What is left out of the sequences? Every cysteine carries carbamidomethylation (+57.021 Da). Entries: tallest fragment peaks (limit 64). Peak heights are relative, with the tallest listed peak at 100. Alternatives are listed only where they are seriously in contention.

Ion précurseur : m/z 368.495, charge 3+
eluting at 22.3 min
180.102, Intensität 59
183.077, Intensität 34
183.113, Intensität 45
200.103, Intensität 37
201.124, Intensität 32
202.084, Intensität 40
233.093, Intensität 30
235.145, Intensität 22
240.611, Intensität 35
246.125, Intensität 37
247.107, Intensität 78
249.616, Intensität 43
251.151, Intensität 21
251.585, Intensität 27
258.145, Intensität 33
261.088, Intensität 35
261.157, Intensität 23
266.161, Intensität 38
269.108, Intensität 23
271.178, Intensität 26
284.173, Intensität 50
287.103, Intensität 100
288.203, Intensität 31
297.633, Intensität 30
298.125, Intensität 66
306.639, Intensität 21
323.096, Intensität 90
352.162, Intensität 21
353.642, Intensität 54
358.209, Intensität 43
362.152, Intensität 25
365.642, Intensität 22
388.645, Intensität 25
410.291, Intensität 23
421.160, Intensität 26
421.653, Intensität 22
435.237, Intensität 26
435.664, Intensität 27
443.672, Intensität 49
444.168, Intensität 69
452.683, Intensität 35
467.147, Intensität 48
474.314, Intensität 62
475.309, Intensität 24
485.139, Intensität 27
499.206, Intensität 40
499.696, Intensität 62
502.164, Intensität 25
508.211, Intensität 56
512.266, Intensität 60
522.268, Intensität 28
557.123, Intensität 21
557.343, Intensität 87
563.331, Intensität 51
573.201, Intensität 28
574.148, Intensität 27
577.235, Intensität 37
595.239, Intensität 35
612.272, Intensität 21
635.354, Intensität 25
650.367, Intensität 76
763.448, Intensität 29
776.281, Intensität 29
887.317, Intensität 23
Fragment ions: none made
Plausible peptides: unidentified
Observed mass: 1102.463 Da

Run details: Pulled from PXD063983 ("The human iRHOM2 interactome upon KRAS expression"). Sample species: Homo sapiens. Sample details: material: cells (anti-HA immunoprecipitate); genotype: HA-iRhom2 wild type; treatment: KRAS G12V expression; medium: DMEM high glucose with 10% FBS; extract: anti-HA pull-down, on-bead tryptic digest. Proteolysis was carried out with trypsin. Mass spectrometer: Q Exactive. Fragmentation method: HCD.